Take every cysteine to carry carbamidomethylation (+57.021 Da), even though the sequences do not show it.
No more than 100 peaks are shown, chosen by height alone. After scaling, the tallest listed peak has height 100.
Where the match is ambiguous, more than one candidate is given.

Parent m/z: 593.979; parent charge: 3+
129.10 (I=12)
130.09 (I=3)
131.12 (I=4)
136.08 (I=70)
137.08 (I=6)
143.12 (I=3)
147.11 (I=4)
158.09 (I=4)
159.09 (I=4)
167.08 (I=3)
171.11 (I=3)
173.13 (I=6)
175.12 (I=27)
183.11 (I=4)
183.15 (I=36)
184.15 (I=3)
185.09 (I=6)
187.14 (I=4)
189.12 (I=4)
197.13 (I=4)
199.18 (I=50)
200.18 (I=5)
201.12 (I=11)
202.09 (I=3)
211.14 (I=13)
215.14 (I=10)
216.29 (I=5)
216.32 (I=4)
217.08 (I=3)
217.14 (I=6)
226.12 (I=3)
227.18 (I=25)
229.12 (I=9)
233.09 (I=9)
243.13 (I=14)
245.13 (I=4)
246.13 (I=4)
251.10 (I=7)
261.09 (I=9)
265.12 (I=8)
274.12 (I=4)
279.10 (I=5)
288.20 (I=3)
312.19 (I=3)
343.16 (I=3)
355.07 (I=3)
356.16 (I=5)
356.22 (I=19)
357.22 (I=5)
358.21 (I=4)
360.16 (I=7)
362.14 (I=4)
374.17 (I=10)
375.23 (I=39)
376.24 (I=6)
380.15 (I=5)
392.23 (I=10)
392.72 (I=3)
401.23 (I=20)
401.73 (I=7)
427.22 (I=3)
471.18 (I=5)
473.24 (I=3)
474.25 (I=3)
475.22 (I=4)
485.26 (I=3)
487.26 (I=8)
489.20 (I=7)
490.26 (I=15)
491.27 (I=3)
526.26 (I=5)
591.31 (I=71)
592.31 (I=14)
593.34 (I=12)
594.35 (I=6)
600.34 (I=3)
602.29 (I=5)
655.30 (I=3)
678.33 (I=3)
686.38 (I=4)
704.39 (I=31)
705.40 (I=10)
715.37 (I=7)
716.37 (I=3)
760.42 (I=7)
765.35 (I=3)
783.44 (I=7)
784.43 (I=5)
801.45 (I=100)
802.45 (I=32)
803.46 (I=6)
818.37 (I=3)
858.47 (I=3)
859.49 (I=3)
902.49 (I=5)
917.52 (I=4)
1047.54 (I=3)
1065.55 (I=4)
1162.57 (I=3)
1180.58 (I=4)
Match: LLEMLDYTPLTDSLR
Conf.: 0.99
Monoisotopic mass: 1778.9124 Da; Cleavages seen: 13 of 14; Measured neutral mass: 1778.915 Da
Assignments: 136.08: Y immonium, 137.08: Y immonium iso1, 158.09: y1-NH3, 173.13: int. SL-CO, 175.12: y1, 183.11: int. SL-H2O, 183.15: int. PL-CO, 184.15: int. PL-CO iso1, 187.14: int. LT-CO, 197.13: int. LT-H2O, 199.18: a2, 200.18: a2 iso1, 201.12: int. SL, 211.14: int. PL, 215.14: int. LT, 217.08: int. TD, 217.14: int. ML-CO, 227.18: b2, 229.12: int. LD, 233.09: int. EM-CO, 243.13: int. LE, 245.13: int. ML, 251.10: int. DY-CO, 261.09: int. EM, 265.12: int. YT, 279.10: int. DY, 288.20: y2, 312.19: int. TPL, 356.16: int. LEM-H2O, 356.22: b3, 357.22: b3 iso1, 358.21: y3-NH3, 360.16: int. MLD, 362.14: int. DYT-H2O, 374.17: int. LEM, 375.23: y3, 376.24: y3 iso1, 380.15: int. DYT, 392.23: y7-H2O 2+, 392.72: y7-H2O 2+ iso1, 401.23: y7 2+, 401.73: y7 2+ iso1, 427.22: int. PLTD, 473.24: y4-NH3, 487.26: b4, 490.26: y4, 491.27: y4 iso1, 591.31: y5, 592.31: y5 iso1, 600.34: b5, 686.38: y6-H2O, 704.39: y6, 705.40: y6 iso1, 715.37: b6, 716.37: b6 iso1, 783.44: y7-H2O, 784.43: y7-NH3, 801.45: y7, 802.45: y7 iso1, 803.46: y7 iso2, 902.49: y8, 1047.54: y9-H2O, 1065.55: y9, 1162.57: y10-H2O, 1180.58: y10

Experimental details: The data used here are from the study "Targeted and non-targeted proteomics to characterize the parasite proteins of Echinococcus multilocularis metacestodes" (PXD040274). Biological source: Echinococcus multilocularis. Recorded for this sample: material: metacestode vesicle tissue; method: nanoLC C18, Q Exactive, data-dependent label-free. Enzyme: trypsin. The fragments were produced by HCD.